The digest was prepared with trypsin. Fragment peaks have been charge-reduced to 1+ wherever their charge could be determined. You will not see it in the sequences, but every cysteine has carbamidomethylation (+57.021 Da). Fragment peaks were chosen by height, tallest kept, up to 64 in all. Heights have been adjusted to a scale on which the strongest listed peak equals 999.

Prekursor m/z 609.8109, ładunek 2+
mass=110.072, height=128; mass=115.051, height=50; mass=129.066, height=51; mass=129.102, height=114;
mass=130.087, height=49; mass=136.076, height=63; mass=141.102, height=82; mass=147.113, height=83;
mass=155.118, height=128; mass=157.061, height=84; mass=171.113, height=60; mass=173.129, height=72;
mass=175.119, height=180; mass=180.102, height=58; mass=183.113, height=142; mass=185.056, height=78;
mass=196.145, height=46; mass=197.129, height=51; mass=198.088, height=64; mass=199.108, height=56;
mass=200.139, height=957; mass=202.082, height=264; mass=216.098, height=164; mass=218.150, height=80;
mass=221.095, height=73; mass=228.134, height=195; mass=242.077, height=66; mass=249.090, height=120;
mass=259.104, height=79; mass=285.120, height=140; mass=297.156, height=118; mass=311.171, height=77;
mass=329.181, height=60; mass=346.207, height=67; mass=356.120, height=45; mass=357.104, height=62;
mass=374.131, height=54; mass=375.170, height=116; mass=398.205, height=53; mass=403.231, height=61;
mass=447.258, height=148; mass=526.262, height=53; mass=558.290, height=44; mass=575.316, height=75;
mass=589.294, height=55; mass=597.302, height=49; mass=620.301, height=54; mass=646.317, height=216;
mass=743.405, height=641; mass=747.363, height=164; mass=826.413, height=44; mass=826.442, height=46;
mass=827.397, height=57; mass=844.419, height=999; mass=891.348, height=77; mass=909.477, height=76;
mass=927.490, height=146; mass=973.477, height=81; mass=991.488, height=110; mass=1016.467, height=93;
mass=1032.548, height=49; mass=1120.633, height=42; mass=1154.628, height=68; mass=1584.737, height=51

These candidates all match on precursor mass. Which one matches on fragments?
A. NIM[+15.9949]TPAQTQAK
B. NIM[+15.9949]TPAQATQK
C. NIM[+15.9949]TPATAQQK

Candidate A, NIM[+15.9949]TPAQTQAK.

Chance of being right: 99%
Marked peaks: y_1-H2O at 129.102; y_1-NH3 at 130.087; y_1 at 147.113; a_2 at 200.139; y_2 at 218.150; b_2 at 228.134; int. PAQ at 297.156; b_3-CH4SO at 311.171; y_3-NH3 at 329.181; y_3 at 346.207; b_3 at 375.170; int. TPAQ at 398.205; y_4 at 447.258; int. PAQTQ at 526.262; y_5-NH3 at 558.290; y_5 at 575.316; int. PAQTQA at 597.302; y_7 at 743.405; y_8-H2O at 826.442; y_9-CH4SO at 927.490; y_9-H2O at 973.477; y_9 at 991.488